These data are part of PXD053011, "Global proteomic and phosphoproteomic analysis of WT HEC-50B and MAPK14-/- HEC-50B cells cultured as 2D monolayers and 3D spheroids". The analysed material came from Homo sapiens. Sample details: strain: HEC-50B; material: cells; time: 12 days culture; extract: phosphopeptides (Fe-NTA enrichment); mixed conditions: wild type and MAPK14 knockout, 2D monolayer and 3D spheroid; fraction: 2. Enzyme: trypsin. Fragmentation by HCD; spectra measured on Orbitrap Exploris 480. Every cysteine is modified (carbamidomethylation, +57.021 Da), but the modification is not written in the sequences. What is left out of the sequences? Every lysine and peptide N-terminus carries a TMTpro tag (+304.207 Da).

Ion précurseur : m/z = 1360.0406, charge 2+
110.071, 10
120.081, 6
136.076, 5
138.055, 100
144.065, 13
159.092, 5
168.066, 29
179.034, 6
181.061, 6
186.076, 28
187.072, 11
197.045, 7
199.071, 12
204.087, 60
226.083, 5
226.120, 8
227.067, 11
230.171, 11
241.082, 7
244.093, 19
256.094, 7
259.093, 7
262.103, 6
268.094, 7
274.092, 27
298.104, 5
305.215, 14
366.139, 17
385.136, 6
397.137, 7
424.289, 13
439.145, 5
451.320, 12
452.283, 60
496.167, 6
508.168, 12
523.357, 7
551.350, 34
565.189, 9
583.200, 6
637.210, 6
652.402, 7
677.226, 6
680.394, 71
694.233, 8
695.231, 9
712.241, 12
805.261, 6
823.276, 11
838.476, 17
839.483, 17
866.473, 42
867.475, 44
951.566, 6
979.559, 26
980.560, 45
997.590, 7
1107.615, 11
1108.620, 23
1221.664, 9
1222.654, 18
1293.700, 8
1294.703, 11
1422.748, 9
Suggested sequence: FVEWLQNAEEES(ph)ES(ph)EGEEN
Posterior probability: 90%
Modifications: phosphorylation on S12 and phosphorylation on S14
Theoretical neutral mass: 2718.0584 Da
Bonds covered: 8 of 18
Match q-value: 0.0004
From protein: eIF5-mimic protein 1 (BZW2, Q9Y6E2)
Residues: 401-419
Observed mass: 2718.067 Da
Marked peaks:
ion	m/z
b3	680.394
b1	452.283
b4 isotope	867.475
b4	866.473
b2	551.350
b5	979.559
y2-H2O	244.093
a4 isotope	839.483
a4	838.476
intact tag	305.215
a1	424.289
b6	1107.615
b7	1221.664
a3	652.402
a2	523.357
immonium F	120.081
a5	951.566
y2	262.103
immonium W	159.092